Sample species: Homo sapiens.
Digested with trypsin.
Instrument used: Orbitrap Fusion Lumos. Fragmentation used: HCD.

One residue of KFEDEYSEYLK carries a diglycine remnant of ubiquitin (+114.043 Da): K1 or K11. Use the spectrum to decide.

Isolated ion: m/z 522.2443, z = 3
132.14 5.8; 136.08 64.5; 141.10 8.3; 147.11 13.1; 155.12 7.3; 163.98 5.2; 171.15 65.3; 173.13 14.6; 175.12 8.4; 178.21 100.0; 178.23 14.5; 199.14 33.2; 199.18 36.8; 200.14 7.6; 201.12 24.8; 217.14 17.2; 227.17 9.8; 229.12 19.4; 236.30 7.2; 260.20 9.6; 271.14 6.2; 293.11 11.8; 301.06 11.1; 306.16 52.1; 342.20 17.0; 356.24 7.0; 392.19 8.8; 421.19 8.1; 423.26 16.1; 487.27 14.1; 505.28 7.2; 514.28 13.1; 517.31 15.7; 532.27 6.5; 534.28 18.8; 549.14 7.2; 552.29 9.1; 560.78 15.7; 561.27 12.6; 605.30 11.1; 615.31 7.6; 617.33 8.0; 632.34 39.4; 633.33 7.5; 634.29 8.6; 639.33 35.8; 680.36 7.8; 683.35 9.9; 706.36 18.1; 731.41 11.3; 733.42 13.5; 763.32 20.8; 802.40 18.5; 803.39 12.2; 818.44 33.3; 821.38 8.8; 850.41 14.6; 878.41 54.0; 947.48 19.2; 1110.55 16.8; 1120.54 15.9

The location is K1: K[+114.0429]FEDEYSEYLK. Modification at K1 explains y5 at 639.33, b5 at 763.32 and y6 at 802.40; modification at K11 does not.

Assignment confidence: confident
Annotation: immonium Y (136.08), y1 (147.11), y2 (260.20), y3 (423.26), b4 (634.29), y5 (639.33), b5 (763.32), y6 (802.40)